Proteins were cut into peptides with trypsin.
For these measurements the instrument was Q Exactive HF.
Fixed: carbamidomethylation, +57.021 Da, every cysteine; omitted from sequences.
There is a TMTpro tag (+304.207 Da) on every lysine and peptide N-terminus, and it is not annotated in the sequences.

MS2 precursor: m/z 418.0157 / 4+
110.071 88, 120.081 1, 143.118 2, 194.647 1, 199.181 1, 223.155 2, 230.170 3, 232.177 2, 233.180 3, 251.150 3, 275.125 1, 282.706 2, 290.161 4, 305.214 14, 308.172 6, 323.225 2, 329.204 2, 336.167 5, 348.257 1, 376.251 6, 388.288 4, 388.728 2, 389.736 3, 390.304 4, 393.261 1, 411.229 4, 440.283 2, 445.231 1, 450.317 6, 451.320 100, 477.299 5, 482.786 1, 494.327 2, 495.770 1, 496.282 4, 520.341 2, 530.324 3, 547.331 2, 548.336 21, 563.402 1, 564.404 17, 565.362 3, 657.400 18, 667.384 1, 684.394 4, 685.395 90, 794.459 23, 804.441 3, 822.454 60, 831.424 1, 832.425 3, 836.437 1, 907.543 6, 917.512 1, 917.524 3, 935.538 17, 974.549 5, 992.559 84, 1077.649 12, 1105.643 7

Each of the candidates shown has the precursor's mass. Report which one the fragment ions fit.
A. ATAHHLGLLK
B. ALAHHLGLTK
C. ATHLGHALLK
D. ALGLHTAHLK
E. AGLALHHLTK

Selected: A, ATAHHLGLLK. b and y ions that find a matching peak: 11 for A, 2 for B, 7 for C, 5 for D and 2 for E.

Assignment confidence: 99%
Peaks accounted for: [(110.071, "imm. H"), (223.155, "int(HL-CO)"), (251.150, "int(HL)"), (275.125, "int(HH)"), (282.706, "y2(2+)"), (305.214, "intact tag"), (308.172, "int(HLG)"), (348.257, "a1"), (376.251, "b1"), (445.231, "int(HHLG)"), (451.320, "y1"), (477.299, "b2"), (520.341, "a3"), (530.324, "b3-H2O"), (548.336, "b3"), (564.404, "y2"), (657.400, "a4"), (667.384, "b4-H2O"), (685.395, "b4"), (794.459, "a5"), (804.441, "b5-H2O"), (822.454, "b5"), (907.543, "a6"), (917.524, "b6-H2O"), (935.538, "b6"), (974.549, "b7-H2O"), (992.559, "b7"), (1077.649, "a8"), (1105.643, "b8")]